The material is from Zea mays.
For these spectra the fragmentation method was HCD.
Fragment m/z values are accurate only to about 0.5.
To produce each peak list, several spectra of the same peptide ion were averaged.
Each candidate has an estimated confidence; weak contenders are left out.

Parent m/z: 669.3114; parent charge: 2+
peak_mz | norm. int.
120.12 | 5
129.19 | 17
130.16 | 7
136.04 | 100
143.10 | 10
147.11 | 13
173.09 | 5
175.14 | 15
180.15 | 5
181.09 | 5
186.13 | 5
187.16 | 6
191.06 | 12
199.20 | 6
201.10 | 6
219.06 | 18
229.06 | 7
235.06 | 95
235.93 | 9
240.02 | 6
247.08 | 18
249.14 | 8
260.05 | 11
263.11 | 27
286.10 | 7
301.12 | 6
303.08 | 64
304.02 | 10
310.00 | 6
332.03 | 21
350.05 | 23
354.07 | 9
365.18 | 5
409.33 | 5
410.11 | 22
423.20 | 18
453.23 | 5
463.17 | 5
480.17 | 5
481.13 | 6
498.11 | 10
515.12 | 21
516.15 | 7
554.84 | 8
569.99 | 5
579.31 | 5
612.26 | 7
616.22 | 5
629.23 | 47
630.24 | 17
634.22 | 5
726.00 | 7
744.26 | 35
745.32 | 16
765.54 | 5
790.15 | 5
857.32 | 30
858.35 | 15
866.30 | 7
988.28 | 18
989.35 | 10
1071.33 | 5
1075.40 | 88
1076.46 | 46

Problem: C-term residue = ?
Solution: Arginine, written R.

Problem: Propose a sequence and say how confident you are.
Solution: YVSMIDNPDQR [0.99]

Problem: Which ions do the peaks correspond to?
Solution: [(175.14, "y1"), (235.06, "a2"), (263.11, "b2"), (286.10, "y2-NH3"), (303.08, "y2"), (332.03, "b3-H2O"), (350.05, "b3"), (453.23, "a4"), (463.17, "b4-H2O"), (481.13, "b4"), (498.11, "y4-NH3"), (515.12, "y4"), (516.15, "y4 isotope"), (612.26, "y5-NH3"), (629.23, "y5"), (630.24, "y5 isotope"), (744.26, "y6"), (745.32, "y6 isotope"), (857.32, "y7"), (858.35, "y7 isotope"), (988.28, "y8"), (989.35, "y8 isotope"), (1075.40, "y9"), (1076.46, "y9 isotope")]